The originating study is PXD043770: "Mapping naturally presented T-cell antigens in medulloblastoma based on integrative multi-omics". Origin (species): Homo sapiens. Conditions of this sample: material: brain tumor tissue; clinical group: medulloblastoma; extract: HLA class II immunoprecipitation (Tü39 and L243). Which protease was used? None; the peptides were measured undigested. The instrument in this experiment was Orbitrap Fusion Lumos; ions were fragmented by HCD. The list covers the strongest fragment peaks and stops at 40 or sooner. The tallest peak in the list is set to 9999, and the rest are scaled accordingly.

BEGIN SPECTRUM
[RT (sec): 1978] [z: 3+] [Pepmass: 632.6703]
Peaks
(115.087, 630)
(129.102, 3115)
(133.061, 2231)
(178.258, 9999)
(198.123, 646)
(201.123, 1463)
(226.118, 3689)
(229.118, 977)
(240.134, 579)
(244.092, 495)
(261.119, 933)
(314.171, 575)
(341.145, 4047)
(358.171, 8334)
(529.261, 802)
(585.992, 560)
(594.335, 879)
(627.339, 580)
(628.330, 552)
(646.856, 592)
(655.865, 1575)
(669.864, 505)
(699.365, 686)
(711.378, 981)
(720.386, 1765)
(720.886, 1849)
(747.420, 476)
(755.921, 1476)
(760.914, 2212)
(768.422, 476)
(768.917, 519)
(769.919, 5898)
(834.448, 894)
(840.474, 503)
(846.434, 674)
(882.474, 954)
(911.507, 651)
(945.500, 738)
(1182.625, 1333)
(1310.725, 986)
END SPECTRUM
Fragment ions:
358.171  y3
769.919  b14(2+)
341.145  y3-17
226.118  int(PQ)
133.061  y1
760.914  b14-18(2+)
720.886  b13(2+) isotope
720.386  b13(2+)
201.123  a2
711.378  b13-18(2+)
229.118  b2
882.474  b16(2+)
261.119  y2
834.448  y15(2+)
529.261  b5
945.500  b9
699.365  b7
846.434  b8
198.123  int(PQ-28)
628.330  b6
669.864  b12(2+)
244.092  y2-17
Candidates, best first:
1. VEKGDVAFVKHQTVPQN (99%)
Elemental formula: C84H134N24O26 | Calculated monoisotopic mass: 1894.9901 Da | Precursor mass error: -0.5 ppm | Backbone bonds with an ion: 11 of 16 | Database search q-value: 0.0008 | Protein's organism: Homo sapiens | Precursor neutral mass: 1894.989 Da